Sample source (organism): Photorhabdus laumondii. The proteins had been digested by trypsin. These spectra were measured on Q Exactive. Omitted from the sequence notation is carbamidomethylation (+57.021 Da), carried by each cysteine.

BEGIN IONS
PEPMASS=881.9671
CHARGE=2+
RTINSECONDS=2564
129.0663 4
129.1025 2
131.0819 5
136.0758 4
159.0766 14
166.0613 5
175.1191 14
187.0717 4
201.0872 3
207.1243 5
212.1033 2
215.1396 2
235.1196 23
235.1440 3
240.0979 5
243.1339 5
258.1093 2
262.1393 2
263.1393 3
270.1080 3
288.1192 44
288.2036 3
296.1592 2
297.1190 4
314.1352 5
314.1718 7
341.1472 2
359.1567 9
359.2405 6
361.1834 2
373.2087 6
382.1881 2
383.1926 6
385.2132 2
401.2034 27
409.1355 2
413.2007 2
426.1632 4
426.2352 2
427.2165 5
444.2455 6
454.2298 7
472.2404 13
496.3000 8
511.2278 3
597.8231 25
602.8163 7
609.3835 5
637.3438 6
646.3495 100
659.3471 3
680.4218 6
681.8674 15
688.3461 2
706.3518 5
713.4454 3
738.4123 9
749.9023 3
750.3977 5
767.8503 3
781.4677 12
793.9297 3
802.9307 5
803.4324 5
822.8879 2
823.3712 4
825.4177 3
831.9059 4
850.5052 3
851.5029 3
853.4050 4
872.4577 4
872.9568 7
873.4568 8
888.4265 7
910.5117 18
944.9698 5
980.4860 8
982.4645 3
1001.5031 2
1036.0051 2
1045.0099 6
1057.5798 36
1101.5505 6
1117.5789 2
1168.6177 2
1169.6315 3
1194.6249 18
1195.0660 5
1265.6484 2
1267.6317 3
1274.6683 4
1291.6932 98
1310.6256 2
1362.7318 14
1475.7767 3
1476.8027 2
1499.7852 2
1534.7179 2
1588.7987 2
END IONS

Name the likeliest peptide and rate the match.
SAELAPHFETALHALR
Confidence: 99%

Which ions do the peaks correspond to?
[(131.0819, "a2"), (159.0766, "b2"), (175.1191, "y1"), (201.0872, "internal AE"), (207.1243, "internal PH-CO"), (215.1396, "internal EL-CO"), (235.1196, "internal PH"), (243.1339, "internal EL"), (270.1080, "b3-H2O"), (288.1192, "b3"), (288.2036, "y2"), (296.1592, "internal AEL-H2O"), (314.1718, "internal AEL"), (359.2405, "y3"), (373.2087, "a4"), (382.1881, "internal PHF"), (383.1926, "b4-H2O"), (385.2132, "internal AELA"), (401.2034, "b4"), (427.2165, "b8^2+"), (444.2455, "a5"), (454.2298, "b5-H2O"), (472.2404, "b5"), (496.3000, "y4"), (511.2278, "internal PHFE"), (597.8231, "y10^2+"), (609.3835, "y5"), (637.3438, "y11-H2O^2+"), (646.3495, "y11^2+"), (680.4218, "y6"), (681.8674, "y12^2+"), (688.3461, "b7-H2O"), (706.3518, "b7"), (738.4123, "y13^2+"), (781.4677, "y7"), (793.9297, "y14-H2O^2+"), (802.9307, "y14^2+"), (803.4324, "y14^2+ isotope"), (872.9568, "precursor-H2O^2+"), (873.4568, "precursor-NH3^2+"), (910.5117, "y8"), (982.4645, "b9"), (1057.5798, "y9"), (1267.6317, "b12"), (1274.6683, "y11-NH3"), (1291.6932, "y11"), (1362.7318, "y12")]
Probably co-isolated: EQGELEAIIQSHDGHNLDNQLER, 3+, precursor 882.42. Ions: b2 258.1093, y5 659.3471, y8 1001.5031, y11 1310.6256, y13 1534.7179